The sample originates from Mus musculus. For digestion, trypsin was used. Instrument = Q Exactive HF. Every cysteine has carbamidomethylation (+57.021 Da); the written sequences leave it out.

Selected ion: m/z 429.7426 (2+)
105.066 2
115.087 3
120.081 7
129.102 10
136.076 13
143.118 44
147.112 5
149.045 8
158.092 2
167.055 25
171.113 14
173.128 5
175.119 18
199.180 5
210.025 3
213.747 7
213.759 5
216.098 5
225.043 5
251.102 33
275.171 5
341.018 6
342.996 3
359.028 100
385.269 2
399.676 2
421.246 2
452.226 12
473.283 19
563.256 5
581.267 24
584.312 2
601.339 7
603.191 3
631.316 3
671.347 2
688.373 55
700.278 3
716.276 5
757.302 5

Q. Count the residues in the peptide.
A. Length: 8 residues.

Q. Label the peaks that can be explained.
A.
- 175.119: y1+ +R
- 473.283: y4+ +ANI
- 601.339: y5+ +Q
- 688.373: y6+ +S
- 171.113: b2+ +AV
- 158.092: y1-NH3+
- 584.312: y5-NH3+
- 671.347: y6-NH3+
- 143.118: a2+

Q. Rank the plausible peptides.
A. AVSQANIR
How sure: 0.98
Competing matches: none

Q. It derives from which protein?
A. CST complex subunit CTC1 (Ctc1, Q5SUQ9), residues 1062 to 1069.